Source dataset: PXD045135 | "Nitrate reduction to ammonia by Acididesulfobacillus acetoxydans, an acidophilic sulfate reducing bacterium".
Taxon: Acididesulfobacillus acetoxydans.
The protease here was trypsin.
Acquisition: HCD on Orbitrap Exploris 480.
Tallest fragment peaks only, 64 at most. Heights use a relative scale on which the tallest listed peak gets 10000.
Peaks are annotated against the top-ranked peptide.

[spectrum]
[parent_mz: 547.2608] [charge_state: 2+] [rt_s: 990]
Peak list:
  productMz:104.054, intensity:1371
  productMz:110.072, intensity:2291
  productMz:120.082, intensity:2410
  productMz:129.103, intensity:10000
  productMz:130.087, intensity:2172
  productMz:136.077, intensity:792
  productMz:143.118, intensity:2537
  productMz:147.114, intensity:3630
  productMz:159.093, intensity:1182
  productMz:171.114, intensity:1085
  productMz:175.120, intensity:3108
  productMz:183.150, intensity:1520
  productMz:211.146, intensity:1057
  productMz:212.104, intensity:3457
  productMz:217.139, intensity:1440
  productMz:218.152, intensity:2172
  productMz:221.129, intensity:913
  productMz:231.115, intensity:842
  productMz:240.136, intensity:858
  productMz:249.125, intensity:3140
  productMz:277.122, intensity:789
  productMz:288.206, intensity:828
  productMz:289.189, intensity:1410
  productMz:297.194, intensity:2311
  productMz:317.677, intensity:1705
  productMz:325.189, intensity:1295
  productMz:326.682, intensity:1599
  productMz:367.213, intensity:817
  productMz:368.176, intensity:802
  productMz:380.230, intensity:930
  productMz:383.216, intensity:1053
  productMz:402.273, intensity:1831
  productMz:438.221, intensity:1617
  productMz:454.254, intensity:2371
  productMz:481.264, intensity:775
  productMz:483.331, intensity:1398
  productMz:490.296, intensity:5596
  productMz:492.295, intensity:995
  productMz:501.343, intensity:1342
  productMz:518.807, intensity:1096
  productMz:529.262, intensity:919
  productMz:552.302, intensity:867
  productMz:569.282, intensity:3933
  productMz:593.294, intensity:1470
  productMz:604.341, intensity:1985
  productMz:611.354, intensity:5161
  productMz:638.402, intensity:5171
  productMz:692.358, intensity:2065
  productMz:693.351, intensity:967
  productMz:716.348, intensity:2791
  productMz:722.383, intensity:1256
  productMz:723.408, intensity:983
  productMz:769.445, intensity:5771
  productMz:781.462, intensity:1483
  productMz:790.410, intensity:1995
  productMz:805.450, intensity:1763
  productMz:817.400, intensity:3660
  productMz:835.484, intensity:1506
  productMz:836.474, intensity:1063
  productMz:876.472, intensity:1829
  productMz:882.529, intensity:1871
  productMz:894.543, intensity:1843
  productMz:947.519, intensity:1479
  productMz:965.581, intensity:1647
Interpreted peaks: 175.120 is y1 +R | 383.216 is y3 +AH | 454.254 is y4 +A | 569.282 is y5 +D | 716.348 is y6 +F | 817.400 is y7 +T | 277.122 is b2 +EF | 249.125 is a2 | 110.072 is Imm-H | 120.082 is Imm-F
First choice: EFTFDAAHR, probability 99%
PTMs: none; Molecular formula: C49H68N14O15; Error: +7.5 ppm; Bond coverage: 6 of 8; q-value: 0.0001; Protein's organism: Acididesulfobacillus acetoxydans; Measured neutral mass: 1092.507 Da
Another precursor seems to contribute: KALGIPPEIR, 2+, precursor 547.34. Ions: 288.206 is y2 | 483.331 is b5 | 611.354 is y5 | 781.462 is y7 | 894.543 is y8 | 965.581 is y9